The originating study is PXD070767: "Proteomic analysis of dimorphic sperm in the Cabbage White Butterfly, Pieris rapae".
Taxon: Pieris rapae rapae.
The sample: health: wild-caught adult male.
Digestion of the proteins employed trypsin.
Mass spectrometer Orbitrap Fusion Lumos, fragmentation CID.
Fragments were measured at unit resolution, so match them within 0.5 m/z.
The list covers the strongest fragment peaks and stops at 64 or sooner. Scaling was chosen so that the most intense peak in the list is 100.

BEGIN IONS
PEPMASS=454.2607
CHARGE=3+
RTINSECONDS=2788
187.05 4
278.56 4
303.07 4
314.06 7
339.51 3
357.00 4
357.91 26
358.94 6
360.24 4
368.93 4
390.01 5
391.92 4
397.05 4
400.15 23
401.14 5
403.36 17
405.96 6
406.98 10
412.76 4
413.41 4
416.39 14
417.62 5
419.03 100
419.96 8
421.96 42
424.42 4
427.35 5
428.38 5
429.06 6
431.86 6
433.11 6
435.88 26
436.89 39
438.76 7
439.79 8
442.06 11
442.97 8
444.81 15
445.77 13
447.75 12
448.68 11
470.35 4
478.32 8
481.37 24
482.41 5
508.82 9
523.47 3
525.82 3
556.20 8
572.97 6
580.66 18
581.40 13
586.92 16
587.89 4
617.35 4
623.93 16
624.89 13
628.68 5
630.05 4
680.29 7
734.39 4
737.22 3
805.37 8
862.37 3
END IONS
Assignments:
  303.07 y3
  400.15 y4
  401.14 y4 isotope
  403.36 b8++
  413.41 y9++
  481.37 b10++
  556.20 y6
  617.35 b6-H2O
  734.39 b7
  805.37 b8
Best hit: VLHGEVVAVGPGAR
P(correct): 90%
Mods: none; Molecular formula: C60H101N19O17; Precursor error: -1.5 ppm; Intensity explained: 15%; Bonds covered: 5 of 13; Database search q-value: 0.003; Stretches of unproven order: V1-E5, V9-G10, G12-R14